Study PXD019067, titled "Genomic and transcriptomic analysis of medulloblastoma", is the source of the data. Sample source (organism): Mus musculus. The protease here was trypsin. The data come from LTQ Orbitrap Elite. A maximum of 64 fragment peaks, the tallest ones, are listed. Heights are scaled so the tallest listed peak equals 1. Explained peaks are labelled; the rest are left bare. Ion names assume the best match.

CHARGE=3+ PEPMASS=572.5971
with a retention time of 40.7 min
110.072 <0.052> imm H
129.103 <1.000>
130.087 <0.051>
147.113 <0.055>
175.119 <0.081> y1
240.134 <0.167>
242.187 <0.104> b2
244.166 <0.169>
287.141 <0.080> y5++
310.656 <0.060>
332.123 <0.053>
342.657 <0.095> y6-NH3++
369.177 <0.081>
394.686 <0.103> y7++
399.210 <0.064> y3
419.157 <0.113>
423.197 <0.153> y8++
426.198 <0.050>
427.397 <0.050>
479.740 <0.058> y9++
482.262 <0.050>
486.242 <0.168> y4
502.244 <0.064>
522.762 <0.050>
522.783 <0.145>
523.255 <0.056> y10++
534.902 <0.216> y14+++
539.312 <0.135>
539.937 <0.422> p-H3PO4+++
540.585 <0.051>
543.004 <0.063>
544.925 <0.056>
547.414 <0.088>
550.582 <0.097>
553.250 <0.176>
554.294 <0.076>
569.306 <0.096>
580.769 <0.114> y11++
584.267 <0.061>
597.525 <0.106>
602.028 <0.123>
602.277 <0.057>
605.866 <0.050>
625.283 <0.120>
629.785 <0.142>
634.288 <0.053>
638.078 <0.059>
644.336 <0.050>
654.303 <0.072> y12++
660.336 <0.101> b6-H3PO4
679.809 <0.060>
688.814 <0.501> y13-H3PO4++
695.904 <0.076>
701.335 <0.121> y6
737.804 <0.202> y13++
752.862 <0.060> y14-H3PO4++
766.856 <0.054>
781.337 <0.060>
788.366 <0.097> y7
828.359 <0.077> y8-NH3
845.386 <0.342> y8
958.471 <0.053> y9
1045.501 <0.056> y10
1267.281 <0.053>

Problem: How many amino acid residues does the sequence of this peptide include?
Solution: 15 residues long.

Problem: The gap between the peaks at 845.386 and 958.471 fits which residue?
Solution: The interval measures 113.085 and matches leucine or isoleucine (L/I), residue mass 113.084.

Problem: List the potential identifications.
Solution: IKS[Phospho]FDSLGSQSSHSR
Estimated probability: 99%